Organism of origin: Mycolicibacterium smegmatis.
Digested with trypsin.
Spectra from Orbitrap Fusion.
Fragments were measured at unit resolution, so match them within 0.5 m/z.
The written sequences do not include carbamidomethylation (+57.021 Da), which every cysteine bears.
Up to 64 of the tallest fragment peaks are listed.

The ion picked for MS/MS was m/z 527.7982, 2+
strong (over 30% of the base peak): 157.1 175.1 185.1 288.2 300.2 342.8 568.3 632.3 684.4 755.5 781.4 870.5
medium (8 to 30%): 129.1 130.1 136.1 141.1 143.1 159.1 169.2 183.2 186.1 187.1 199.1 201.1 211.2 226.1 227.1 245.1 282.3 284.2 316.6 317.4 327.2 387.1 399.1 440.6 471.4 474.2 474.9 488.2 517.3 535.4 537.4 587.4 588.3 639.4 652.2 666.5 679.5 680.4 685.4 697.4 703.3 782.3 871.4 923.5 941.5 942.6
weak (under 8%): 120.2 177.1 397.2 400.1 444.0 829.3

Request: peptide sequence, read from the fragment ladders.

The precursor ion at m/z 527.7982 carries charge 2+, so its neutral mass is 1053.582 Da.

y series, read from the C-terminus, beginning at water plus a proton (19.018):
y1 175.1: +156.1 = R
y2 288.2: +113.1 = L/I
y? 474.2: +186.0 = possibly W, or A + D, or E + G, or S + V (order not shown)
y? 587.4: +113.2 = L/I
y? 684.4: +97.0 = P
y? 755.5: +71.1 = A
y? 870.5: +115.0 = D
y? 941.5: +71.0 = A
Interval from the last y ion to the full peptide (MH+): 113.1 = L/I

In the b series, reading runs from the N-terminus and begins at a proton (1.007):
b2 185.1: +184.1 = possibly A + L/I, or P + S (order not shown)
b3 300.2: +115.1 = D

Result: LADAPL{186.0}LR, incomplete where a mass is shown. Any L could be I.

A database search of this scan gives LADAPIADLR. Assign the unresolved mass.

AD weighs 186.064, for the gap of 186.0.
Whole peptide: calculated 1053.582 Da, measured 1053.582.

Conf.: 99%
Assignments: y6 at 684.4, y2 at 288.2, b3 at 300.2, a2 or y1-H2O at 157.1, y7 at 755.5, b2 at 185.1, y1 at 175.1, y8 at 870.5, y6++ at 342.8, y9++ at 471.4, y8 isotope at 871.4, y4 at 474.2, y6 isotope at 685.4, y5 at 587.4, y9 at 941.5, y9-H2O at 923.5